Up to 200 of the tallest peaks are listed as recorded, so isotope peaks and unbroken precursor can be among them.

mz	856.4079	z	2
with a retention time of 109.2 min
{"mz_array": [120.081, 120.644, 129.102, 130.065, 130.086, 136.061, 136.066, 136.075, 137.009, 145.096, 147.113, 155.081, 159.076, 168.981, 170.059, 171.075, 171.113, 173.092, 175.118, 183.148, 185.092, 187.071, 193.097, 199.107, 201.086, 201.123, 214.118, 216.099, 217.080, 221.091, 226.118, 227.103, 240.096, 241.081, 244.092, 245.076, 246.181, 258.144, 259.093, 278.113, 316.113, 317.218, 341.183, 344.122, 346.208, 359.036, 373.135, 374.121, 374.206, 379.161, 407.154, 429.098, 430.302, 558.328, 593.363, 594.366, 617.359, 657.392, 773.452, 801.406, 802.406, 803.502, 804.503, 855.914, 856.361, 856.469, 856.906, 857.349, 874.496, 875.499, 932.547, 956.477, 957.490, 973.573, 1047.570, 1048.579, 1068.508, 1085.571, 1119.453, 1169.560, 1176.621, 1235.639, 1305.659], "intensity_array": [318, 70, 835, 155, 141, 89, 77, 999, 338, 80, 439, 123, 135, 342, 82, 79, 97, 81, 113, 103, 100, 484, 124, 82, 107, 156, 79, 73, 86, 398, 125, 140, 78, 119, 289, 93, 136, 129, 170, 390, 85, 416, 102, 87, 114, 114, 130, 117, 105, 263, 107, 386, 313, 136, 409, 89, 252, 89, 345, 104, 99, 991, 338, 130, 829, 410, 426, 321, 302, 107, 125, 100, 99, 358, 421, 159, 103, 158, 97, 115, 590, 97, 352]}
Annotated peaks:
147.113: y1
246.181: y2
317.218: y3
430.302: y4
593.363: y5
803.502: y7
932.547: y8
1047.570: y9
1176.621: y10
1305.659: y11
221.091: b2
278.113: b3
407.154: b4
1119.453: b10
129.102: y1-H2O
130.086: y1-NH3
193.097: a2
379.161: a4
159.076: internal GE-CO
171.113: internal AV
187.071: internal GE
199.107: internal Q[Deamidated]P-CO
217.080: internal ED-CO
227.103: internal Q[Deamidated]P
241.081: internal EE-H2O
244.092: internal GGE
245.076: internal ED
259.093: internal EE
316.113: internal GEE
373.135: internal GGEE
374.121: internal EED
374.206: internal PIY
558.328: internal PIYLA
657.392: internal PIYLAV
136.075: immonium Y
594.366: y5 isotope
804.503: y7 isotope
1048.579: y9 isotope
Leading candidate: YGGEEEDQ[Deamidated]PIYLAVK (99%)
Chemical formula: C77H114N16O28; Theoretical neutral mass: 1710.7988 Da; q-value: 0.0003; Protein: Neudesin (NENF, F6UN10); Neutral mass: 1710.801 Da

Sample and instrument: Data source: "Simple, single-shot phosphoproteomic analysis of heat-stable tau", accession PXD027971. Species in the dataset: Macaca mulatta and Rattus norvegicus. Sample conditions: material: dorsolateral prefrontal cortex; time: 15.5 years of age; age group: young; extract: heat-stable fraction, total lysate (unenriched). The protein sample was treated with trypsin for digestion. The spectra were recorded on Q Exactive.